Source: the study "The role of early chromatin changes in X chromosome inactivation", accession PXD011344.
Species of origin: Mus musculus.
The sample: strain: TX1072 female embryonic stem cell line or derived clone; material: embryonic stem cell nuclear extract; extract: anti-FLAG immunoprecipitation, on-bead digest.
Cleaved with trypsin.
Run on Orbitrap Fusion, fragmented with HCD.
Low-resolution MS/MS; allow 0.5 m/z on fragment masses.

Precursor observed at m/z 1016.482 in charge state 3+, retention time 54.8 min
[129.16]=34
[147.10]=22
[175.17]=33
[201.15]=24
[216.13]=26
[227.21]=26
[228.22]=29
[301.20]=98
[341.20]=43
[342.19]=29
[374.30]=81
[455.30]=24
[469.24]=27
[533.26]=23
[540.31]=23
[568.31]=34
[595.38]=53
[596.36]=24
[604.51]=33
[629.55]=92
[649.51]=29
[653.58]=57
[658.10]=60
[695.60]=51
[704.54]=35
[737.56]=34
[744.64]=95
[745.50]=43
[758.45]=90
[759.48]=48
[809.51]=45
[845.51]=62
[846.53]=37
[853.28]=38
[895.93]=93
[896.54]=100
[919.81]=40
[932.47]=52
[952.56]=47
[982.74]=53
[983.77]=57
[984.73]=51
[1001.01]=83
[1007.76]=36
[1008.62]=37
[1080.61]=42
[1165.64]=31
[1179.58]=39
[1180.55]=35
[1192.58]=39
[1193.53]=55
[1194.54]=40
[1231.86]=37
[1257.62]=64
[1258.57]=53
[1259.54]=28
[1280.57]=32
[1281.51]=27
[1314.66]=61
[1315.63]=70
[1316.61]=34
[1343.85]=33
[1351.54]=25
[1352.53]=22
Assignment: S[Phospho]PGSNSKVPEIEVTVEGPNNSSPQTSAVR - 80% / SPGS[Phospho]NSKVPEIEVTVEGPNNSSPQTSAVR - 5% / SPGSNS[Phospho]KVPEIEVTVEGPNNSSPQTSAVR - 5%
Too few site-determining ions to place the modification firmly.
From protein: General transcription factor II-I (Gtf2i, Q9ESZ8) | Protein positions: 674-702 | Observed mass: 3046.424 Da
Fragment ions under the best match: 895.93 b17++; 758.45 y7+; 1257.62 y12+; 845.51 y8+; 1314.66 y13+; 983.77 precursor-H3PO4+++; 1258.57 y12+ 13C; 932.47 y9+; 759.48 y7+ 13C; 952.56 b19-H3PO4++; 846.53 y8+ 13C; 704.54 b14-H3PO4++; 175.17 y1+; 604.51 b12-H3PO4++; 533.26 y5+